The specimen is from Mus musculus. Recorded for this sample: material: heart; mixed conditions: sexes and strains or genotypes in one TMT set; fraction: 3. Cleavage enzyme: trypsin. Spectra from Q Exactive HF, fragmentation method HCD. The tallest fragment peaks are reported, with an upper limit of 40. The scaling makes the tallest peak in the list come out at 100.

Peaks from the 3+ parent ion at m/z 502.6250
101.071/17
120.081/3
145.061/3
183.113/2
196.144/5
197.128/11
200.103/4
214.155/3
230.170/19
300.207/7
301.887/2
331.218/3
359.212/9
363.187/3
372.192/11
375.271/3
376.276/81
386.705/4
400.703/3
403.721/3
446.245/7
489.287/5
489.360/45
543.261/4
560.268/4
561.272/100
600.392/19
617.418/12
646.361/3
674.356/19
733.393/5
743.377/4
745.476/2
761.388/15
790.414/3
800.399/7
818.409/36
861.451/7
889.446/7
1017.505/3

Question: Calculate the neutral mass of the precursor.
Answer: The m/z less the proton mass (1.00728), all multiplied by 3, is 1504.853 Da.

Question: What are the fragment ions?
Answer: 376.276 = y1+ +K(+229.16) | 489.360 = y2+ +I | 617.418 = y3+ +Q | 745.476 = y5+ +GA | 359.212 = b1+ +(+229.16)-E | 446.245 = b2+ +S | 561.272 = b3+ +D | 674.356 = b4+ +L | 761.388 = b5+ +S | 818.409 = b6+ +G | 889.446 = b7+ +A | 1017.505 = b8+ +Q | 600.392 = y3-NH3+ | 543.261 = b3-H2O+ | 743.377 = b5-H2O+ | 800.399 = b6-H2O+ | 331.218 = a1+ | 646.361 = a4+ | 733.393 = a5+ | 790.414 = a6+ | 861.451 = a7+ | 145.061 = int(SG) | 200.103 = int(AQ) | 101.071 = immonium Q | 230.170 = whole tag

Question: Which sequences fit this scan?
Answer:
#1 (+229.16)-ESDLSGAQIK(+229.16), 0.99

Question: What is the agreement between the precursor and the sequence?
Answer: Since the calculated m/z is 502.6240, the error works out to +1.9 ppm.